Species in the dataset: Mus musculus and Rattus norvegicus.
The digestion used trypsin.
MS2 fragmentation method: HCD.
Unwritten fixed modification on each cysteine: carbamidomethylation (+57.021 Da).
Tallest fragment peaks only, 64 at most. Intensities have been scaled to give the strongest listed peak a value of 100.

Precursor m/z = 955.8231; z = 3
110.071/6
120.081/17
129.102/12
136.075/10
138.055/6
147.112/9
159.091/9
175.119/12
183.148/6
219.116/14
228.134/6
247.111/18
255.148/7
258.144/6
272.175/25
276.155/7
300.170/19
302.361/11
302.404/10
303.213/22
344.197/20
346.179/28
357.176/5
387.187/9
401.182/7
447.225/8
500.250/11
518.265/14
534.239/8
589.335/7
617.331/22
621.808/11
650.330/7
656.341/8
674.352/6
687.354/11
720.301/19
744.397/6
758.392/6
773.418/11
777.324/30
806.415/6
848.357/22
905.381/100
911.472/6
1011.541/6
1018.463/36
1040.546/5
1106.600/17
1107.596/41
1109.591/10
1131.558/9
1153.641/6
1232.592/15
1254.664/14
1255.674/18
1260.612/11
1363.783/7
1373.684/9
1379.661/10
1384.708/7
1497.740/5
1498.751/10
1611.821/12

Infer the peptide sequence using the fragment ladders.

The precursor ion at m/z 955.8231 carries charge 3+, so its neutral mass is 2864.447 Da.

In the y series, reading runs from the C-terminus and begins at water plus a proton (19.018):
y1 147.112: +128.094 = K
y2 276.155: +129.043 = E
y4 534.239: +258.084 = perhaps E + E
y 720.301: +186.062 = a gap, perhaps W, or A + D, or E + G
y 777.324: +57.023 = G
y 848.357: +71.033 = A
y 905.381: +57.024 = G
y 1018.463: +113.082 = L/I
y 1131.558: +113.095 = L/I
y 1232.592: +101.034 = T
y 1379.661: +147.069 = F
Remaining mass between the last y ion and MH+: 1485.79 = a gap, not read here

b-ion ladder, read starting at the N-terminus, from a single proton (1.007):
b2 247.111: +246.104 = a gap, perhaps M(+15.99) + V
b3 346.179: +99.068 = V
b4 447.225: +101.046 = T
b5 518.265: +71.040 = A
b6 617.331: +99.066 = V
b7 674.352: +57.021 = G
b8 773.418: +99.066 = V
b 1260.612: +487.194 = a gap, not read here

b 1260.612 plus y 1379.661 differs from the neutral mass plus two protons by 226.19 = a gap, not read here

Reading, N- to C-terminus: (246.104 Da)VTAVGV(487.194 Da)(226.19 Da)FTLLGAG(186.062 Da)(258.084 Da)EK (unresolved stretches are given as masses). I and L are not distinguished.

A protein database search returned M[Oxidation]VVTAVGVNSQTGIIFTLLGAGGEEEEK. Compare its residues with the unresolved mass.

246.104 = M[Oxidation]V (calculated 246.104)
487.194 = NSQTG (calculated 487.203)
226.19 = II (calculated 226.168)
186.062 = GE (calculated 186.064)
258.084 = EE (calculated 258.085)
Its calculated mass is 2864.448 Da, and the precursor gives 2864.447.

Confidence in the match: 99%
Peak annotations: y1 +K = 147.112, y2 +E = 276.155, y4 +EE = 534.239, y6 +GE = 720.301, y7 +G = 777.324, y8 +A = 848.357, y9 +G = 905.381, y10 +L = 1018.463, y11 +L = 1131.558, y12 +T = 1232.592, y13 +F = 1379.661, b2 +M[Oxidation]V = 247.111, b3 +V = 346.179, b4 +T = 447.225, b5 +A = 518.265, b6 +V = 617.331, b7 +G = 674.352, b8 +V = 773.418, b13 = 1260.612, y1-18 = 129.102, y2-18 = 258.144, y3-18 = 387.187, b5-18 = 500.250, b7-18 = 656.341, a2 = 219.116, a6 = 589.335, int. AVG = 228.134, immonium F = 120.081